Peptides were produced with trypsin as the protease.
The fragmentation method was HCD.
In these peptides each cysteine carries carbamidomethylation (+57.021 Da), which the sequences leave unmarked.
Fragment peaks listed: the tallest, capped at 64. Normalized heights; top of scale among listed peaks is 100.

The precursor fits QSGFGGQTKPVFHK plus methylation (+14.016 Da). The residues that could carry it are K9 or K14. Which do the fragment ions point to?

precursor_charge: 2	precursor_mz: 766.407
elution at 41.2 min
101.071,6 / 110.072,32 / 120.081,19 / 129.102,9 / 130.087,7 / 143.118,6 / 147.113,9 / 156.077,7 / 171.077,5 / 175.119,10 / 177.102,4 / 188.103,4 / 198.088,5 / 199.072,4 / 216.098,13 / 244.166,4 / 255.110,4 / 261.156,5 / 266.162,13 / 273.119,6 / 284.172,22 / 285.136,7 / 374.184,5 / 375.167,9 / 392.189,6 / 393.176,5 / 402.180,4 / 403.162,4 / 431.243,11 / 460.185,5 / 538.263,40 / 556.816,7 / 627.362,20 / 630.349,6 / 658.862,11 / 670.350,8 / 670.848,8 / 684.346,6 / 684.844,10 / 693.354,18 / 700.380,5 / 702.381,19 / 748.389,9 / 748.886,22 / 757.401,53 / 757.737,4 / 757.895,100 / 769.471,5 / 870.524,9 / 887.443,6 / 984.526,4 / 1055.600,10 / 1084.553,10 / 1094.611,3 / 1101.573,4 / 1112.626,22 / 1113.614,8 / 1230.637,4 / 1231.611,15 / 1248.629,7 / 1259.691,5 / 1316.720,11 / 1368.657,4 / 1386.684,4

So it is K9: QSGFGGQTK(+14.02)PVFHK. The evidence from y2 at 284.172, y5 at 627.362 and b13²⁺ at 693.354 fits K9 and not K14.

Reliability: probable, 90%
Fragment assignments: 101.071: a1; 110.072: imm. H; 120.081: imm. F; 129.102: y1-H2O; 130.087: y1-NH3; 147.113: y1; 188.103: a2; 198.088: b2-H2O; 199.072: b2-NH3; 216.098: b2; 244.166: internal-TK(+14.02); 255.110: b3-H2O; 266.162: y2-H2O; 273.119: b3; 284.172: y2; 285.136: internal-FH; 402.180: b4-H2O; 403.162: b4-NH3; 431.243: y3; 460.185: b5-NH3; 556.816: y10²⁺; 627.362: y5; 630.349: y11²⁺; 658.862: y12²⁺; 684.346: b13-H2O²⁺; 684.844: b13-NH3²⁺; 693.354: b13²⁺; 702.381: y13²⁺; 757.401: precursor-H2O²⁺; 757.895: precursor-NH3²⁺; 769.471: y6; 870.524: y7; 887.443: b9-H2O; 1055.600: y9; 1084.553: b11-NH3; 1094.611: y10-H2O; 1101.573: b11; 1112.626: y10; 1230.637: b12-H2O; 1231.611: b12-NH3; 1248.629: b12; 1259.691: y11; 1316.720: y12; 1368.657: b13-NH3